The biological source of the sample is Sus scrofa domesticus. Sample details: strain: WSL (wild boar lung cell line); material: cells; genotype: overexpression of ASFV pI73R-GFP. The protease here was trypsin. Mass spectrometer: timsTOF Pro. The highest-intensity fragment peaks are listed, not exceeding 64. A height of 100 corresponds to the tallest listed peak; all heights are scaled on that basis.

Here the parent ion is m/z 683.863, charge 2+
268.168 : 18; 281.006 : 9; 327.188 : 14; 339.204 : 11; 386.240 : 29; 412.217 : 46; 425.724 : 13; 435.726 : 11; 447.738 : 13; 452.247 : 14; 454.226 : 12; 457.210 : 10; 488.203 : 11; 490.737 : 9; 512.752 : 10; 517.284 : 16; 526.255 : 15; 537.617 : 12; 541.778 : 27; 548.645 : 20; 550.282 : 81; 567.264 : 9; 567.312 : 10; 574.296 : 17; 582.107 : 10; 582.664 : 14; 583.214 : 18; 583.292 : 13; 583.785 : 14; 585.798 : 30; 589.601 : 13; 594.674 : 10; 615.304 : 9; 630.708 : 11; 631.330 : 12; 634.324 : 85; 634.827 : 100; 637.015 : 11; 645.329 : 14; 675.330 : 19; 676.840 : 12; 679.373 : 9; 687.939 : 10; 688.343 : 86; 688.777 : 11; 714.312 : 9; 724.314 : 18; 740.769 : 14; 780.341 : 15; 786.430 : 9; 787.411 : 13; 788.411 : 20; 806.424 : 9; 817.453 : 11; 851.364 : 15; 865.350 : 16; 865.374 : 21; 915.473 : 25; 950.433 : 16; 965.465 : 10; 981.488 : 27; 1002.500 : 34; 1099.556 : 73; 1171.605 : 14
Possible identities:
* VPAPSQVNGMPAAK, probability 0.99
PTMs: none
Molecular formula: C59H99N17O18S
Calculated mass: 1365.7075 Da
Bonds covered: 10 of 13
Measured neutral mass: 1365.711 Da
Interpreted peaks: b3+ 268.17 | y4+ 386.24 | PSQV internal 412.22 | b5+ 452.25 | y5+ 517.28 | y11-NH3++ 541.78 | y11++ 550.28 | y6+ 574.30 | y12++ 585.80 | y13++ 634.32 | y13++ isotope 634.83 | b7+ 679.37 | y7+ 688.34 | y8+ 787.41 | y9+ 915.47 | b10+ 981.49 | y10+ 1002.50 | y11+ 1099.56